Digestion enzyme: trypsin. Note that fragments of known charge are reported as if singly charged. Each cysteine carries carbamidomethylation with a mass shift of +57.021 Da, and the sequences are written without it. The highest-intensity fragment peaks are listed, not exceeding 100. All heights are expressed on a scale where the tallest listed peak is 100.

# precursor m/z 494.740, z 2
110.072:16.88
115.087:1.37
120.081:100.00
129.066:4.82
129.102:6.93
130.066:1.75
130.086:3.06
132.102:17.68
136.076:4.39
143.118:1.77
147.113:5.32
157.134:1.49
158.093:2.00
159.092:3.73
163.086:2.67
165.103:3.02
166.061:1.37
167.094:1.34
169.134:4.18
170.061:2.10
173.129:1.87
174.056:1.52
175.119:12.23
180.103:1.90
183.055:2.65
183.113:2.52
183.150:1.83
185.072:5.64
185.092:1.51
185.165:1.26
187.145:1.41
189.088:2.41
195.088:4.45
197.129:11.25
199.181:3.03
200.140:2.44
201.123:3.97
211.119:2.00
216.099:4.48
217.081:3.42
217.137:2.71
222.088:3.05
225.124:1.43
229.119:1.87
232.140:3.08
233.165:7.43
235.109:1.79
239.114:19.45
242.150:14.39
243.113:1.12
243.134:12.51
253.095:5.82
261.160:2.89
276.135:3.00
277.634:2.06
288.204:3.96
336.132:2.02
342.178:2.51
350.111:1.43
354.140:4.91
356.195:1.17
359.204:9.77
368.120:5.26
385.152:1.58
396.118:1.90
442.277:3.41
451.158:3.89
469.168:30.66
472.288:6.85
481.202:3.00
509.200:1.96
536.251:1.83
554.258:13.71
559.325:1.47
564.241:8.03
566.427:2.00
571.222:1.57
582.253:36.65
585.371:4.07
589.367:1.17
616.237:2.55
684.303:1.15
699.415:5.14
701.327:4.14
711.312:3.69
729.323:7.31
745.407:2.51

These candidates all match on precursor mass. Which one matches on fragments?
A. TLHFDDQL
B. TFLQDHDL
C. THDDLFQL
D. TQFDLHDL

Selected: C, THDDLFQL.

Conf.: 99%
Ion assignments:
y1: 132.102
b2: 239.114
b3: 354.140
b4: 469.168
b5: 582.253
b6: 729.323
y2-H2O: 242.150
y2-NH3: 243.134
b3-H2O: 336.132
b4-H2O: 451.158
b5-H2O: 564.241
b6-H2O: 711.312
a2: 211.119
a5: 554.258
a6: 701.327
int(DL-CO): 201.123
int(DL): 229.119
int(LF-CO): 233.165
int(HD): 253.095
int(LF): 261.160
int(FQ): 276.135
int(HDD): 368.120
int(HDDL): 481.202
immonium H: 110.072
immonium F: 120.081